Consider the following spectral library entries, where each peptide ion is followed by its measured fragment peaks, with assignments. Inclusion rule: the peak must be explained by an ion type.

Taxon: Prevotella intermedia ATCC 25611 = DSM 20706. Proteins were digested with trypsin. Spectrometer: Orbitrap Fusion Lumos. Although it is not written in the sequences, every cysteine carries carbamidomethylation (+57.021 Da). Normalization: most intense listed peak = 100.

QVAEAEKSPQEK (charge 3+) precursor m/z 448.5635
(102.055 18) imm. E
(129.102 100) y1-H2O
(147.112 22) y1
(173.092 45) int AE-CO
(201.087 49) int AE
(210.124 21) b2-H2O
(358.700 25) y6^2+
(414.214 23) y7-H2O^2+
(442.563 29) parent-H2O^3+
(458.739 55) y8^2+
(481.238 38) b5-H2O
(501.266 63) y4
(514.257 33) y9-H2O^2+
(523.264 27) y9^2+
(558.780 62) y10^2+
(570.292 27) y5-H2O
(588.299 59) y5
(610.284 34) b6-H2O
(716.395 29) y6
(845.429 30) y7
Est. probability: 0.99

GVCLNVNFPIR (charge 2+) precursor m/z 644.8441
(120.080 61) imm. F
(129.102 81) a2
(133.043 53) imm. C(cam)
(175.119 23) y1
(317.127 36) b3
(385.256 40) y3
(388.165 19) int CLN
(532.323 20) y4
(745.435 45) y6
(859.477 100) y7
(972.562 65) y8
(1132.589 38) y9
Est. probability: 0.99

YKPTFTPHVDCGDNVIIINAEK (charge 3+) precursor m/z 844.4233
(129.102 100) y1-H2O
(136.075 10) imm. Y
(147.112 4) y1
(199.107 5) int PT
(235.119 7) int PH
(275.139 7) b2-NH3
(292.166 21) b2
(328.166 4) int PTF-H2O
(346.176 3) int PTF
(347.192 6) y3
(447.224 5) int PTFT
(461.236 18) y4
(574.319 18) y5
(681.336 5) int PTFTPH
(687.403 17) y6
(800.487 14) y7
(897.445 14) y16^2+
(897.946 17) y16^2+ isotope
(1013.599 4) y9
(1111.548 4) y20-H2O^2+
(1112.047 7) y20-NH3^2+
(1120.553 28) y20^2+
(1345.675 5) y12
(1460.702 8) y13
(1559.769 5) y14
(1793.881 7) y16
Est. probability: 0.99

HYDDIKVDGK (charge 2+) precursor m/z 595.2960
(110.071 100) imm. H
(129.102 38) y1-H2O
(147.113 10) y1
(204.134 56) y2
(273.135 61) a2
(301.129 70) b2
(319.161 39) y3
(394.125 10) int YDD
(398.146 8) b3-H2O
(416.156 8) b3
(418.230 23) y4
(493.733 13) b8^2+
(531.184 36) b4
(546.325 13) y5
(586.292 40) parent-H2O^2+
(616.273 10) a5
(644.268 30) b5
(659.408 20) y6
(772.363 12) b6
(774.436 13) y7
(853.420 15) b7-H2O
(889.462 67) y8
(986.458 26) b8
(1034.512 8) y9-H2O
(1052.525 63) y9
Est. probability: 0.99